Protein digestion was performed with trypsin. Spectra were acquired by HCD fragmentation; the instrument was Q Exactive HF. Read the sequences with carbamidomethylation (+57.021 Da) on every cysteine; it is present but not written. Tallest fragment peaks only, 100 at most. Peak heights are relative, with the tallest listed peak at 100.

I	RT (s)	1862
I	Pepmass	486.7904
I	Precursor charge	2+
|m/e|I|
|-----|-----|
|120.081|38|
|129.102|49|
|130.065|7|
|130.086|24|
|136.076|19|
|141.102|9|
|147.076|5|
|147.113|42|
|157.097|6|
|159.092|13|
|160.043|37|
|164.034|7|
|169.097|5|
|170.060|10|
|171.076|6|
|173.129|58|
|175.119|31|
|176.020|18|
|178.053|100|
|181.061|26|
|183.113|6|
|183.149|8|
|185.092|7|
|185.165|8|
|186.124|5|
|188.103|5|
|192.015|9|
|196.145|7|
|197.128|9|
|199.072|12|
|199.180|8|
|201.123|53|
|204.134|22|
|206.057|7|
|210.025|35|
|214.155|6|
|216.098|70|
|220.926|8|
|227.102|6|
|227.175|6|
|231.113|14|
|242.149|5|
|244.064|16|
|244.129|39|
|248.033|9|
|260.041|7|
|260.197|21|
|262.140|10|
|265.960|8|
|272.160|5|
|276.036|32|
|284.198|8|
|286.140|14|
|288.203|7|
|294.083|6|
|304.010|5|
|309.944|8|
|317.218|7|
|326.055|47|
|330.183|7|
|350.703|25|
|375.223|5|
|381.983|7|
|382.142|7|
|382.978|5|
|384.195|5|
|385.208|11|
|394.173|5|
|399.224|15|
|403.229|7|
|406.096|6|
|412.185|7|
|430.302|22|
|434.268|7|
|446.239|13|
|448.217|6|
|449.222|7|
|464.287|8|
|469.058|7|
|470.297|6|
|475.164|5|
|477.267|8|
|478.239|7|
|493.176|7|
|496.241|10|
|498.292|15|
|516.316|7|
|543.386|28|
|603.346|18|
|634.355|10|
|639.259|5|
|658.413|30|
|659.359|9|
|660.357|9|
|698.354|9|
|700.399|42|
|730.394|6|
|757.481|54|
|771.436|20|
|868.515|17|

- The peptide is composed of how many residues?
  It contains 9 residues.

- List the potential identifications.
  SQVDIGLIK, probability 0.99

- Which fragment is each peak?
  147.113 is y1 | 260.197 is y2 | 430.302 is y4 | 543.386 is y5 | 658.413 is y6 | 757.481 is y7 | 216.098 is b2 | 129.102 is y1-H2O | 130.086 is y1-NH3 | 868.515 is y8-NH3 | 434.268 is y8-H2O^2 | 199.072 is b2-NH3 | 412.185 is b4-H2O | 188.103 is a2 | 284.198 is int(IGL) | 286.140 is int(DIG) | 385.208 is int(VDIG) | 399.224 is int(DIGL)